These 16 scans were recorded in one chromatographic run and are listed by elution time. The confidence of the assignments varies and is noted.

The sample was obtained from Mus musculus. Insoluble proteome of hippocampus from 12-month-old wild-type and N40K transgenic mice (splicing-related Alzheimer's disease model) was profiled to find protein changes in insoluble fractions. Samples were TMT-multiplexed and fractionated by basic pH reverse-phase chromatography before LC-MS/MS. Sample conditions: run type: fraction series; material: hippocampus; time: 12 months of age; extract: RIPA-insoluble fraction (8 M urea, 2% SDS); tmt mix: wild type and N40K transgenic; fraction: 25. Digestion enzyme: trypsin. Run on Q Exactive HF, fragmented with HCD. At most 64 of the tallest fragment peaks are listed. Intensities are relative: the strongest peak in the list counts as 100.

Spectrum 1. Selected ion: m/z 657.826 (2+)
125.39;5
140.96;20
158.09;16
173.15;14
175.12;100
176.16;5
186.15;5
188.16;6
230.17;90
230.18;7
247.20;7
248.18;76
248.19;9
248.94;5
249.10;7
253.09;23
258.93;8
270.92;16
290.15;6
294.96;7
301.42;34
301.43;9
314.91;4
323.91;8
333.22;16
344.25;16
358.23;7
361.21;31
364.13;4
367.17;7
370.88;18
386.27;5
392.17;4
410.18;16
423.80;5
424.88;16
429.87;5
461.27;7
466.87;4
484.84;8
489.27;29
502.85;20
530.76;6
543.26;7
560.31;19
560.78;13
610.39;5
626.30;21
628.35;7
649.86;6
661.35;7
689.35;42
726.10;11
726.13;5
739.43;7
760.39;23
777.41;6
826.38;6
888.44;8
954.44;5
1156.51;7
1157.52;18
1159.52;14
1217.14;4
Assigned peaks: 175.12 y1 +R, 290.15 y2 +D, 626.30 y5 +AQH, 826.38 y7 +AE, 954.44 y8 +Q, 361.21 b1 +[TMT6plex]-M, 489.27 b2 +Q, 560.31 b3 +A, 689.35 b4 +E, 760.39 b5 +A, 888.44 b6 +Q, 158.09 y1-NH3, 410.18 y3-NH3, 333.22 a1, 461.27 a2, 661.35 a4, 230.17 cleaved tag
Candidates, best first: {"[TMT6plex]-MQAEAQHDR": "99%"}

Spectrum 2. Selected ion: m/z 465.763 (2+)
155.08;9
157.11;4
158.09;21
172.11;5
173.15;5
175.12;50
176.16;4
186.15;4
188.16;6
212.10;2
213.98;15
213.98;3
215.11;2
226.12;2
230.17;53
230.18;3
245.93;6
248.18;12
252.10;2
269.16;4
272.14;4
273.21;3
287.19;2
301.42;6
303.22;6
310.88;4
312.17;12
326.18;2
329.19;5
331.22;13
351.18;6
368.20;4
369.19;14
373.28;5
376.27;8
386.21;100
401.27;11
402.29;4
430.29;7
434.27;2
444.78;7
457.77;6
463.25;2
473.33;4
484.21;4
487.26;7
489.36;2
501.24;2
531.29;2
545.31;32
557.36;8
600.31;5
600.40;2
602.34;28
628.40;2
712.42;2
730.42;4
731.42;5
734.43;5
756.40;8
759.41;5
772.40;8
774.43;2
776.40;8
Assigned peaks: 175.12 y1 +R, 329.19 y3 +PG, 386.21 y4 +G, 501.24 y5 +D, 600.31 y6 +V, 331.22 b1 +[TMT6plex]-T, 430.29 b2 +V, 545.31 b3 +D, 602.34 b4 +G, 157.11 y1-H2O, 158.09 y1-NH3, 215.11 y2-NH3, 312.17 y3-NH3, 368.20 y4-H2O, 369.19 y4-NH3, 484.21 y5-NH3, 303.22 a1, 402.29 a2, 155.08 internal-GP, 212.10 internal-GPG, 230.17 cleaved tag
Candidates, best first: {"[TMT6plex]-TVDGPGR": "95%"}

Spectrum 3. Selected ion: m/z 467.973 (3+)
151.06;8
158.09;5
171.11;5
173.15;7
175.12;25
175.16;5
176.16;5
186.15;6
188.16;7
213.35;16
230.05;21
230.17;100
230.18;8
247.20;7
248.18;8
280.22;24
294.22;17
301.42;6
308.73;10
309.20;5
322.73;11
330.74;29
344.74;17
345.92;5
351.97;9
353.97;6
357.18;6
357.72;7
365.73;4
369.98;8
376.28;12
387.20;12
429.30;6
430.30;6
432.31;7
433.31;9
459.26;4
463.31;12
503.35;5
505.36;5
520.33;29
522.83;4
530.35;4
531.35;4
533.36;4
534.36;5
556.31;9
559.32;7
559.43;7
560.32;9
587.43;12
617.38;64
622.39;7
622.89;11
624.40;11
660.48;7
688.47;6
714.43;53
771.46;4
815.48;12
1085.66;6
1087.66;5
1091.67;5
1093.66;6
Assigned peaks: 376.28 y1 +K[TMT6plex], 463.31 y2 +S, 520.33 y3 +G, 617.38 y4 +P, 309.20 y4(2+), 714.43 y5 +P, 357.72 y5(2+), 815.48 y6 +T, 587.43 b1 +[TMT6plex]-K[TMT6plex], 294.22 b1(2+), 688.47 b2 +T, 344.74 b2(2+), 559.43 a1, 660.48 a2, 230.17 cleaved tag
Candidates, best first: {"[TMT6plex]-K[TMT6plex]TPPGSK[TMT6plex]": "99%"}

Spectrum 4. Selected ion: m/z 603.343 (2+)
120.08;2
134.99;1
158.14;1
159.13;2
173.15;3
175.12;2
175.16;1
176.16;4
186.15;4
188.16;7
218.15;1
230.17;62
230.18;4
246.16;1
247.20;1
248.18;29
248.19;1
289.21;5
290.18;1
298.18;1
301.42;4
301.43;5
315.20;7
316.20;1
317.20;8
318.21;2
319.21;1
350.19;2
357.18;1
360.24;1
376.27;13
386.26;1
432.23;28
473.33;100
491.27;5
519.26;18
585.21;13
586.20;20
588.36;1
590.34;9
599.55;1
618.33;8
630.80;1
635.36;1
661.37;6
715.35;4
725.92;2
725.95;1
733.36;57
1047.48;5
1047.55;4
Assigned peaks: 376.27 y1 +K[TMT6plex], 473.33 y2 +P, 588.36 y3 +D, 317.20 b1 +[TMT6plex]-S, 432.23 b2 +D, 519.26 b3 +S, 618.33 b4 +V, 733.36 b5 +D, 715.35 b5-H2O, 289.21 a1, 491.27 a3, 590.34 a4, 230.17 cleaved tag
Candidates, best first: {"[TMT6plex]-SDSVDPK[TMT6plex]": "99%"}

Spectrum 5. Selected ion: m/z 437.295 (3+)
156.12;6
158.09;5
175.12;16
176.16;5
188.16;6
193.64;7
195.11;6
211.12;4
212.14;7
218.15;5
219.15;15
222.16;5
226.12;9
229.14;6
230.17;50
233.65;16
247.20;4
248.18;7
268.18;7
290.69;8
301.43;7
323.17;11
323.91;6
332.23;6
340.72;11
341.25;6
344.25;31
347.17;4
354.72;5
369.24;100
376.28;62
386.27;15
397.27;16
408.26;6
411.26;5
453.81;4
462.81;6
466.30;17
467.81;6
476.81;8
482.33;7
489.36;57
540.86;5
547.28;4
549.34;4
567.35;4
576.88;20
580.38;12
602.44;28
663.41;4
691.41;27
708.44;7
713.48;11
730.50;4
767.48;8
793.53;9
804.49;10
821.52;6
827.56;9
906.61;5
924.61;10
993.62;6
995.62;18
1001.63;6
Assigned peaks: 376.28 y1 +K[TMT6plex], 489.36 y2 +L, 602.44 y3 +L, 730.50 y4 +Q, 827.56 y5 +P, 924.61 y6 +P, 462.81 y6(2+), 386.27 b1 +[TMT6plex]-R, 193.64 b1(2+), 580.38 b3 +PP, 290.69 b3(2+), 708.44 b4 +Q, 354.72 b4(2+), 821.52 b5 +L, 411.26 b5(2+), 467.81 b6(2+) +L, 713.48 y4-NH3, 466.30 b2-NH3, 233.65 b2-NH3(2+), 691.41 b4-NH3, 804.49 b5-NH3, 793.53 a5, 195.11 internal-PP, 226.12 internal-PQ, 323.17 internal-PPQ, 549.34 internal-PPQLL, 230.17 cleaved tag
Candidates, best first: {"[TMT6plex]-RPPQLLK[TMT6plex]": "80%", "[TMT6plex]-RPPQILK[TMT6plex]": "20%"}
These differ only by I and L, which have the same mass.

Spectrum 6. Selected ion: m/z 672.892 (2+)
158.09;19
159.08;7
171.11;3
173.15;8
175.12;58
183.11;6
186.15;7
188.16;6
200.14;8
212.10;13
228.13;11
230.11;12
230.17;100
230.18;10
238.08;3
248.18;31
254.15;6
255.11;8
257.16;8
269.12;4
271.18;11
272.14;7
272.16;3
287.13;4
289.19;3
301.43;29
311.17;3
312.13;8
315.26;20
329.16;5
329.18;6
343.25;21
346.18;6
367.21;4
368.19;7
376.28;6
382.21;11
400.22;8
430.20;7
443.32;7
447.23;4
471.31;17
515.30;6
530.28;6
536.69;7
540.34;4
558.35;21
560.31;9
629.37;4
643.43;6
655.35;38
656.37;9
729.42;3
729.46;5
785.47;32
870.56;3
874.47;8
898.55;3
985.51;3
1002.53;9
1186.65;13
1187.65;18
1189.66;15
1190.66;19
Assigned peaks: 175.12 y1 +R, 346.18 y3 +GN, 447.23 y4 +T, 560.31 y5 +L, 874.47 y8 +SLN, 1002.53 y9 +Q, 343.25 b1 +[TMT6plex]-L, 471.31 b2 +Q, 558.35 b3 +S, 785.47 b5 +LN, 898.55 b6 +L, 158.09 y1-NH3, 272.14 y2-NH3, 329.16 y3-NH3, 430.20 y4-NH3, 985.51 y9-NH3, 540.34 b3-H2O, 315.26 a1, 443.32 a2, 870.56 a6, 254.15 internal-LTG-H2O, 272.16 internal-LTG, 311.17 internal-QSL-H2O, 329.18 internal-QSL, 230.17 cleaved tag
Candidates, best first: {"[TMT6plex]-LQSLNLTGNR": "99%"}

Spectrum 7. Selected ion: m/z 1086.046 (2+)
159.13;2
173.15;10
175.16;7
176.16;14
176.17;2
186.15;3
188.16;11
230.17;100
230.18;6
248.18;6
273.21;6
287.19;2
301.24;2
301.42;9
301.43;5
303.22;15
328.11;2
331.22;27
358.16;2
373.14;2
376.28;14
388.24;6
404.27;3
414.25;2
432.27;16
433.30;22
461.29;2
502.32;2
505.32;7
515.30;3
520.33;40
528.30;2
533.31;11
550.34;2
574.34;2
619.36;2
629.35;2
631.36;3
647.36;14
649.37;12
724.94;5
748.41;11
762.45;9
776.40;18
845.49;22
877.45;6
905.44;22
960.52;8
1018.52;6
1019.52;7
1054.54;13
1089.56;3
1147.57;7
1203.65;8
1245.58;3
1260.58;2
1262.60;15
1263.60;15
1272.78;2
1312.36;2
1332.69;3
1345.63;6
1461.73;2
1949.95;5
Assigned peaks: 376.28 y1 +K[TMT6plex], 433.30 y2 +G, 520.33 y3 +S, 649.37 y4 +E, 762.45 y5 +L, 331.22 b1 +[TMT6plex]-T, 432.27 b2 +T, 533.31 b3 +T, 647.36 b4 +N, 776.40 b5 +E, 905.44 b6 +E, 1018.52 b7 +L, 1147.57 b8 +E, 1262.60 b9 +D, 502.32 y3-H2O, 631.36 y4-H2O, 845.49 y6-CH4SO, 960.52 y7-CH4SO, 1089.56 y8-CH4SO, 414.25 b2-H2O, 515.30 b3-H2O, 629.35 b4-H2O, 1245.58 b9-NH3, 1345.63 b10-CH4SO, 303.22 a1, 404.27 a2, 505.32 a3, 619.36 a4, 748.41 a5, 877.45 a6, 358.16 internal-LED, 373.14 internal-NEE, 230.17 cleaved tag, 1019.52 b7 M+1, 1263.60 b9 M+1
Candidates, best first: {"[TMT6plex]-TTTNEELEDM[Oxidation]LESGK[TMT6plex]": "99%"}

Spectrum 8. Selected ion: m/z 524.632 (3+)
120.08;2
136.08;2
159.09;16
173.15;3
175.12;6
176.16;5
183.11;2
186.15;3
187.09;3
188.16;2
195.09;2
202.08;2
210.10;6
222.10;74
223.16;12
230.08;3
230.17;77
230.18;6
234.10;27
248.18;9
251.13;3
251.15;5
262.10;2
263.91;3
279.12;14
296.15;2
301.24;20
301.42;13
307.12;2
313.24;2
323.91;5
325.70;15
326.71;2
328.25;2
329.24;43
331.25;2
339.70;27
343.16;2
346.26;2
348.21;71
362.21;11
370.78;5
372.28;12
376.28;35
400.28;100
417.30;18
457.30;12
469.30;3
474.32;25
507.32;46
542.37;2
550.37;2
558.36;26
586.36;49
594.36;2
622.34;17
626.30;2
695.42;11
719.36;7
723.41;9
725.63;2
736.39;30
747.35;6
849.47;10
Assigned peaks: 376.28 y1 +K[TMT6plex], 507.32 y2 +M, 622.34 y3 +D, 736.39 y4 +N, 849.47 y5 +I, 329.24 b1 +[TMT6plex]-V, 400.28 b2 +A, 586.36 b3 +W, 723.41 b4 +H, 362.21 b4(2+), 719.36 y4-NH3, 301.24 a1, 372.28 a2, 558.36 a3, 695.42 a4, 202.08 internal-ND-CO, 223.16 internal-HI-CO, 230.08 internal-ND, 251.15 internal-HI, 343.16 internal-IND, 159.09 immonium W, 230.17 cleaved tag
Candidates, best first: {"[TMT6plex]-VAWHINDMK[TMT6plex]": "99%"}

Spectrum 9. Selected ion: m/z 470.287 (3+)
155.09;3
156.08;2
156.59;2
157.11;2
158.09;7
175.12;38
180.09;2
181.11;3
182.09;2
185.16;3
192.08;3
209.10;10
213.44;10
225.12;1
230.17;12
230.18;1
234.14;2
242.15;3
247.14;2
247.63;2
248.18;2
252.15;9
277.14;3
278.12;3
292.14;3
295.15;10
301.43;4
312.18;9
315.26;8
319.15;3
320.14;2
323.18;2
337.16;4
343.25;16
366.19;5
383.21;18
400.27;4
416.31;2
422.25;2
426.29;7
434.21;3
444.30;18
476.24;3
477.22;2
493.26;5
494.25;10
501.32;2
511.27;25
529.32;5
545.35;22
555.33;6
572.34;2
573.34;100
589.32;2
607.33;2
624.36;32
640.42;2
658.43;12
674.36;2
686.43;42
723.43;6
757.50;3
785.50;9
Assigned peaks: 175.12 y1 +R, 312.18 y2 +H, 156.59 y2(2+), 383.21 y3 +A, 511.27 y4 +Q, 624.36 y5 +L, 723.43 y6 +V, 343.25 b1 +[TMT6plex]-L, 444.30 b2 +T, 573.34 b3 +E, 686.43 b4 +L, 785.50 b5 +V, 157.11 y1-H2O, 158.09 y1-NH3, 295.15 y2-NH3, 366.19 y3-NH3, 493.26 y4-H2O, 494.25 y4-NH3, 247.63 y4-NH3(2+), 607.33 y5-NH3, 426.29 b2-H2O, 555.33 b3-H2O, 315.26 a1, 416.31 a2, 545.35 a3, 658.43 a4, 757.50 a5, 181.11 internal-AH-CO, 209.10 internal-AH, 242.15 internal-LQ, 337.16 internal-QAH, 230.17 cleaved tag
Candidates, best first: {"[TMT6plex]-LTELVLQAHR": "99%"}

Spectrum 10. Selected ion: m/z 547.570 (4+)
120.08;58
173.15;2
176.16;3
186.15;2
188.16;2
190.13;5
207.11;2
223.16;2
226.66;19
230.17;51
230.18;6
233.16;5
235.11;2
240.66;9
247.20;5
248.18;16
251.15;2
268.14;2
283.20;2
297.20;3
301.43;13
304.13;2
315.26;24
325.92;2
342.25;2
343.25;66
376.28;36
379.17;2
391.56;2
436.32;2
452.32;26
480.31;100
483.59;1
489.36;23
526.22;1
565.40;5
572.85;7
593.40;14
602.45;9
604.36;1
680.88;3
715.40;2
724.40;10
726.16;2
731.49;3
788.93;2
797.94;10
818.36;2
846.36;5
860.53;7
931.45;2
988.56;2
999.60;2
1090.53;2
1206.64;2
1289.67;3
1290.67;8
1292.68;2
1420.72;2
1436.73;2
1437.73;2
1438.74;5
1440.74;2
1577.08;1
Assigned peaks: 376.28 y1 +K[TMT6plex], 489.36 y2 +I, 602.45 y3 +I, 731.49 y4 +E, 860.53 y5 +E, 572.85 y7(2+) +QR, 680.88 y9(2+) +SE, 724.40 y10(2+) +S, 797.94 y11(2+) +F, 343.25 b1 +[TMT6plex]-L, 480.31 b2 +H, 240.66 b2(2+), 593.40 b3 +L, 297.20 b3(2+), 999.60 y6-NH3, 715.40 y10-H2O(2+), 788.93 y11-H2O(2+), 315.26 a1, 452.32 a2, 565.40 a3, 207.11 internal-FS-CO, 223.16 internal-HL-CO, 235.11 internal-FS, 251.15 internal-HL, 120.08 immonium F, 230.17 cleaved tag
Candidates, best first: {"[TMT6plex]-LHLFSSEQREEIIK[TMT6plex]": "99%"}

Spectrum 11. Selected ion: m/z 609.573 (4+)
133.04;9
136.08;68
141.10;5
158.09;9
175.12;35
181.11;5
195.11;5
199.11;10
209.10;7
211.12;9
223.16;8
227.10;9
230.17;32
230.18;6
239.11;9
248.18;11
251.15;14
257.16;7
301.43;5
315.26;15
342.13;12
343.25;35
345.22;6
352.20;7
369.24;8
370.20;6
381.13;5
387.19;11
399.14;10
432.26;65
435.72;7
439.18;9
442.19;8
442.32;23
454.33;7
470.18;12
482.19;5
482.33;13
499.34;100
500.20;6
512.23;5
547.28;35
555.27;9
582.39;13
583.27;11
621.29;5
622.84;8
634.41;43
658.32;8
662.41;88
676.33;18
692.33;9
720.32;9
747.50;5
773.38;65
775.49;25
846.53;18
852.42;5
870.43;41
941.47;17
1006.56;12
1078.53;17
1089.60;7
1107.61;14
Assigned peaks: 175.12 y1 +R, 345.22 y3 +AV, 432.26 y4 +S, 547.28 y5 +D, 676.33 y6 +E, 773.38 y7 +P, 387.19 y7(2+), 870.43 y8 +P, 435.72 y8(2+), 941.47 y9 +A, 1078.53 y10 +H, 343.25 b1 +[TMT6plex]-I, 442.32 b2 +V, 499.34 b3 +G, 662.41 b4 +Y, 775.49 b5 +I, 846.53 b6 +A, 1006.56 b7 +C[Carbamidomethyl], 1107.61 b8 +T, 622.84 b9(2+) +H, 158.09 y1-NH3, 257.16 y2-NH3, 658.32 y6-H2O, 852.42 y8-H2O, 1089.60 b8-H2O, 315.26 a1, 634.41 a4, 747.50 a5, 181.11 internal-HA-CO, 195.11 internal-PP, 199.11 internal-PE-CO, 209.10 internal-HA, 211.12 internal-TH-CO, 223.16 internal-HL-CO, 227.10 internal-PE, 239.11 internal-TH, 251.15 internal-HL, 342.13 internal-PED, 352.20 internal-THL, 381.13 internal-C[Carbamidomethyl]TH-H2O, 399.14 internal-C[Carbamidomethyl]TH, 439.18 internal-PPED, 470.18 internal-AC[Carbamidomethyl]TH, 500.20 internal-PEDSA, 512.23 internal-C[Carbamidomethyl]THL, 133.04 immonium C(cam), 136.08 immonium Y, 230.17 cleaved tag
Candidates, best first: {"[TMT6plex]-IVGYIAC[Carbamidomethyl]THLHAPPEDSAVR": "99%"}

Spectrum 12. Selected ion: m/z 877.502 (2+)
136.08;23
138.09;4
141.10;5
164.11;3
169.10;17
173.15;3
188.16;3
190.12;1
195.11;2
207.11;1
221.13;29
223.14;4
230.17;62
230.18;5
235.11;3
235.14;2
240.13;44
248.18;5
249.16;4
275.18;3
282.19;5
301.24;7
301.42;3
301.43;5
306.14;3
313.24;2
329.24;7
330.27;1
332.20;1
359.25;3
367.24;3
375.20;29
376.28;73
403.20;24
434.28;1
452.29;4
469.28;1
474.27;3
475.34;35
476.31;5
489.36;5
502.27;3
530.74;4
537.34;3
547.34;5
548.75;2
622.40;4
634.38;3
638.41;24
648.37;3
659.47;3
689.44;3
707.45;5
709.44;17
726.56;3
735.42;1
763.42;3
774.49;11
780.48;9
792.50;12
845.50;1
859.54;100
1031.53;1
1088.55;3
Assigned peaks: 376.28 y1 +K[TMT6plex], 489.36 y2 +I, 659.47 y4 +GI, 329.24 b1 +[TMT6plex]-V, 476.31 b2 +F, 547.34 b3 +A, 634.38 b4 +S, 763.42 b5 +E, 359.25 y1-NH3, 1031.53 b8-CH4SO, 1088.55 b9-CH4SO, 301.24 a1, 735.42 a5, 845.50 parent-CH4SO(2+), 230.17 cleaved tag
Candidates, best first: {"[TMT6plex]-VFASEM[Oxidation]NAGIIK[TMT6plex]": "99%"}

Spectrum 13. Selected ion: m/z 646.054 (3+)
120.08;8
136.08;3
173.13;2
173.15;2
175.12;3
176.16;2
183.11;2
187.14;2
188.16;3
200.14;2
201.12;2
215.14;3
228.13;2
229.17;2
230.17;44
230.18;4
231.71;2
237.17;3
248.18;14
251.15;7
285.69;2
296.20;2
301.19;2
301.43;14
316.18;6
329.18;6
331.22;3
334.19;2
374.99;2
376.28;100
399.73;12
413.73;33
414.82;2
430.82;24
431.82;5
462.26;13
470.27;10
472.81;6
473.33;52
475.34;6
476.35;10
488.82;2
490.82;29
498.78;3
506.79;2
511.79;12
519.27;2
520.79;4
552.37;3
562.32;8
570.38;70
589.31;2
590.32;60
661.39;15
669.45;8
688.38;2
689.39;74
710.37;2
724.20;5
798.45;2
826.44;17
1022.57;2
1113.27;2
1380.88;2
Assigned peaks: 376.28 y1 +K[TMT6plex], 473.33 y2 +P, 237.17 y2(2+), 570.38 y3 +P, 285.69 y3(2+), 669.45 y4 +V, 331.22 b1 +[TMT6plex]-T, 462.26 b2 +M, 590.32 b3 +Q, 689.39 b4 +V, 826.44 b5 +H, 413.73 b5(2+), 470.27 b6(2+) +L, 520.79 b7(2+) +T, 552.37 y3-H2O, 1022.57 b7-H2O, 511.79 b7-H2O(2+), 562.32 a3, 661.39 a4, 798.45 a5, 173.13 internal-TV-CO, 183.11 internal-TV-H2O, 187.14 internal-LT-CO, 200.14 internal-QV-CO, 201.12 internal-TV, 215.14 internal-LT, 228.13 internal-QV, 251.15 internal-HL, 329.18 internal-TVQ, 230.17 cleaved tag
Candidates, best first: {"[TMT6plex]-TMQVHLTVQVPPK[TMT6plex]": "99%"}

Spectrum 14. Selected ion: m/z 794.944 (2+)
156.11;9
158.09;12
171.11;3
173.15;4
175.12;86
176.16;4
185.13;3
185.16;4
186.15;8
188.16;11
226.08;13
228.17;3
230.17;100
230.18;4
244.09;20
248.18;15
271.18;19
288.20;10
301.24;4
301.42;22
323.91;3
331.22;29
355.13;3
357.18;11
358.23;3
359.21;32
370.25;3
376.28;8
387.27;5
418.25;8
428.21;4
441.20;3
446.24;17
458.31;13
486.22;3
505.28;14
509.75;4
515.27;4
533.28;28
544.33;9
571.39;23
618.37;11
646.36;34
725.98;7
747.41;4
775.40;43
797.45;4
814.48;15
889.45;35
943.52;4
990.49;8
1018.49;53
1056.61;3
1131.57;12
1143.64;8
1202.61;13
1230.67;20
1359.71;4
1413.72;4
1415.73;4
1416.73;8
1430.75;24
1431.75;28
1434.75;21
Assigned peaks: 175.12 y1 +R, 288.20 y2 +L, 387.27 y3 +V, 458.31 y4 +A, 571.39 y5 +I, 814.48 y7 +NE, 943.52 y8 +E, 1056.61 y9 +I, 1143.64 y10 +S, 1230.67 y11 +S, 359.21 b1 +[TMT6plex]-E, 446.24 b2 +S, 533.28 b3 +S, 646.36 b4 +I, 775.40 b5 +E, 889.45 b6 +N, 1018.49 b7 +E, 1131.57 b8 +I, 1202.61 b9 +A, 158.09 y1-NH3, 271.18 y2-NH3, 370.25 y3-NH3, 797.45 y7-NH3, 515.27 b3-H2O, 331.22 a1, 418.25 a2, 505.28 a3, 618.37 a4, 747.41 a5, 990.49 a7, 171.11 internal-AV, 185.13 internal-IA, 226.08 internal-EN-H2O, 244.09 internal-EN, 357.18 internal-IEN, 428.21 internal-NEIA, 486.22 internal-IENE, 230.17 cleaved tag
Candidates, best first: {"[TMT6plex]-ESSIENEIAVLR": "99%"}

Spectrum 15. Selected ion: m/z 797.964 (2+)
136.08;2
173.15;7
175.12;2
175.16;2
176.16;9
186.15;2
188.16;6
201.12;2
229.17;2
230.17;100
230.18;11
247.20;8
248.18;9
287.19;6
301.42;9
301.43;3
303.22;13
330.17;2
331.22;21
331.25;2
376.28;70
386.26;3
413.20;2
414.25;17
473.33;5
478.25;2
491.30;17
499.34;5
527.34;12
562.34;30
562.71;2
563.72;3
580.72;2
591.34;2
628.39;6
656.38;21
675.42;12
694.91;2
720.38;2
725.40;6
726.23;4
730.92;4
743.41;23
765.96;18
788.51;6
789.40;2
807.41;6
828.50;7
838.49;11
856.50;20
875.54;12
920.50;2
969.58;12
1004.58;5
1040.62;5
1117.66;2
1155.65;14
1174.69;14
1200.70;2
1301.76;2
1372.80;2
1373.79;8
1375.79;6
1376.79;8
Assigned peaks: 376.28 y1 +K[TMT6plex], 491.30 y2 +D, 562.34 y3 +A, 675.42 y4 +I, 788.51 y5 +L, 875.54 y6 +S, 1004.58 y7 +E, 1117.66 y8 +L, 331.22 b1 +[TMT6plex]-T, 478.25 b2 +M[Oxidation], 591.34 b3 +L, 720.38 b4 +E, 807.41 b5 +S, 920.50 b6 +L, 1200.70 y9-CH4SO, 414.25 b2-CH4SO, 527.34 b3-CH4SO, 656.38 b4-CH4SO, 743.41 b5-CH4SO, 789.40 b5-H2O, 856.50 b6-CH4SO, 969.58 b7-CH4SO, 1040.62 b8-CH4SO, 1155.65 b9-CH4SO, 303.22 a1, 765.96 parent-CH4SO(2+), 330.17 internal-LES, 230.17 cleaved tag
Candidates, best first: {"[TMT6plex]-TM[Oxidation]LESLIADK[TMT6plex]": "99%"}

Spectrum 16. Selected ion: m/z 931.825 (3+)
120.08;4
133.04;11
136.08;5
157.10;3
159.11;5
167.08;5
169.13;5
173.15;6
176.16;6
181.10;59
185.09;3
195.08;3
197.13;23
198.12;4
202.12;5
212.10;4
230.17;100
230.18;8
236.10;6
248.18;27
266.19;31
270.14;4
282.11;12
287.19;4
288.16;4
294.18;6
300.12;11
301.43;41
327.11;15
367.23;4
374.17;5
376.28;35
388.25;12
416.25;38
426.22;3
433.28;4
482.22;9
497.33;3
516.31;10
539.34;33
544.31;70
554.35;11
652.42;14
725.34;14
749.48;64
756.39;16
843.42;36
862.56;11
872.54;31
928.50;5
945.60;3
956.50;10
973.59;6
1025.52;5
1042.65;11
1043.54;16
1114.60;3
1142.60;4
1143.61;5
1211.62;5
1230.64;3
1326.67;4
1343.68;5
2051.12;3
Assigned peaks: 376.28 y1 +K[TMT6plex], 539.34 y2 +Y, 652.42 y3 +L, 749.48 y4 +P, 862.56 y5 +I, 416.25 b1 +[TMT6plex]-W, 544.31 b2 +Q, 756.39 b4 +PD, 843.42 b5 +S, 956.50 b6 +I, 1043.54 b7 +S, 1142.60 b8 +V, 1343.68 b10 +SN, 945.60 y6-CH4SO, 1042.65 y7-CH4SO, 1025.52 b7-H2O, 1211.62 b9-H2O, 388.25 a1, 516.31 a2, 928.50 a6, 157.10 internal-PS-CO, 167.08 internal-PS-H2O, 185.09 internal-PS, 212.10 internal-NP, 270.14 internal-SIS-H2O, 282.11 internal-PDS-H2O, 288.16 internal-SIS, 300.12 internal-PDS, 133.04 immonium C(cam), 136.08 immonium Y, 230.17 cleaved tag, 1143.61 b8 M+1
Candidates, best first: {"[TMT6plex]-WQPDSISVSNPSC[Carbamidomethyl]PM[Oxidation]IPLYK[TMT6plex]": "90%"}